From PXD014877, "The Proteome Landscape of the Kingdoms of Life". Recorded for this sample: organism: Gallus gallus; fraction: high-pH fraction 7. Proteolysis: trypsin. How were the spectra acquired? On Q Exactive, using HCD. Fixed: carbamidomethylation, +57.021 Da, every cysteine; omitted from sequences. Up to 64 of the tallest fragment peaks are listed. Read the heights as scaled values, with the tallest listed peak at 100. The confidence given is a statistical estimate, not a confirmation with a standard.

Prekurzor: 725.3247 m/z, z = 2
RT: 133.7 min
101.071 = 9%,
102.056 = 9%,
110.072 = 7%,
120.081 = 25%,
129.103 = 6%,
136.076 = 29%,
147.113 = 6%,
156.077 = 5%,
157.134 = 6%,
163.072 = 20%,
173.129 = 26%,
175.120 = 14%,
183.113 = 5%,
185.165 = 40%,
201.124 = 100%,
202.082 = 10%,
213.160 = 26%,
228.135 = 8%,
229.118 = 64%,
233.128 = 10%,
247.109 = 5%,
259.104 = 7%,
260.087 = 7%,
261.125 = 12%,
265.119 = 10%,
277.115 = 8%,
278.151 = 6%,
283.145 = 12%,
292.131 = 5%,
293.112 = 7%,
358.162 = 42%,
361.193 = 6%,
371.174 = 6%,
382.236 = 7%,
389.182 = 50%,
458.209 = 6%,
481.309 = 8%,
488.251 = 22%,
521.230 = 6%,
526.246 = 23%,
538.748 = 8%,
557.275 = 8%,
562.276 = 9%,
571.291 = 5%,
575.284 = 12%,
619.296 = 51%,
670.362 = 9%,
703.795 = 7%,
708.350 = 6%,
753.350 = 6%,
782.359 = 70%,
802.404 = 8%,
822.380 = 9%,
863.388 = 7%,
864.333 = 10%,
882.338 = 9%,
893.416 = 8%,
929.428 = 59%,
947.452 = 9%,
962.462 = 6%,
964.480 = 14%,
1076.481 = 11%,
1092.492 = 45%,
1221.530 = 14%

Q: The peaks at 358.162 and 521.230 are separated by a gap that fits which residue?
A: Gap 163.068: tyrosine (Y), residue mass 163.063.

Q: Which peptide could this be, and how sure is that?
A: DLEYFYGSNWR
Estimated probability: 0.99

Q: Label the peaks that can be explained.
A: y1 (175.120), y4 (562.276), y5 (619.296), y6 (782.359), y7 (929.428), y8 (1092.492), y9 (1221.530), b2 (229.118), b3 (358.162), b4 (521.230), a2 (201.124), internal-SN (202.082), internal-GSN (259.104), internal-EY-28 (265.119), internal-EY (293.112), imm E (102.056), imm F (120.081), imm Y (136.076)

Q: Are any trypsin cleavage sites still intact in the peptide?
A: No missed sites.

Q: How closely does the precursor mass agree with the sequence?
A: The computed m/z is 725.3253; the error is therefore -0.8 ppm.

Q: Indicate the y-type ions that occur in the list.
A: y1, y4, y5, y6, y7, y8 and y9.